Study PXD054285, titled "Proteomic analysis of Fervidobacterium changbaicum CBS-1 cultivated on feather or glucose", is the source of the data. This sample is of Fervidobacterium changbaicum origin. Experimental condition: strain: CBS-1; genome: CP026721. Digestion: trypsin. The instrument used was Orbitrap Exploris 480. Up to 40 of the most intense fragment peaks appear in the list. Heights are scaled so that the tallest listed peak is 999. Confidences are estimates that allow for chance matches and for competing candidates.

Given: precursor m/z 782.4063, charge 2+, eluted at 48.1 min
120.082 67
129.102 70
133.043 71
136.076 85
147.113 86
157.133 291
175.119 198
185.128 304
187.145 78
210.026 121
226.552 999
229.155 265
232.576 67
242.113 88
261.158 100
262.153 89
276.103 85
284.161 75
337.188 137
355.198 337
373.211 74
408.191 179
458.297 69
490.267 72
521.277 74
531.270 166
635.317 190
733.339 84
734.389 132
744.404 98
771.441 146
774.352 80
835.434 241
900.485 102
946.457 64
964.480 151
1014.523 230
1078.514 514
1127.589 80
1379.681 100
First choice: IASTINETVNLM(ox)NK - secure
Formula: C65H114N18O24S | Theoretical neutral mass: 1562.7974 Da | Error: +0.4 ppm | Matched intensity: 51% | Cleavages seen: 11 of 13 | Protein match: ABC transporter permease (CBS1_02375, A0ABX5QQS1) | Order not shown by the fragments: I1-A2, S3-T4
Fragment assignments:
ion	m/z
y1	147.11
y2	261.16
y3	408.19
y4	521.28
y5	635.32
y6	734.39
y7	835.43
y8	964.48
y9	1078.51
y12	1379.68
b2	185.13
b4	373.21
y1-H2O	129.10
y7-CH4SO	771.44
y8-H2O	946.46
y9-CH4SO	1014.52
b4-H2O	355.20
a2	157.13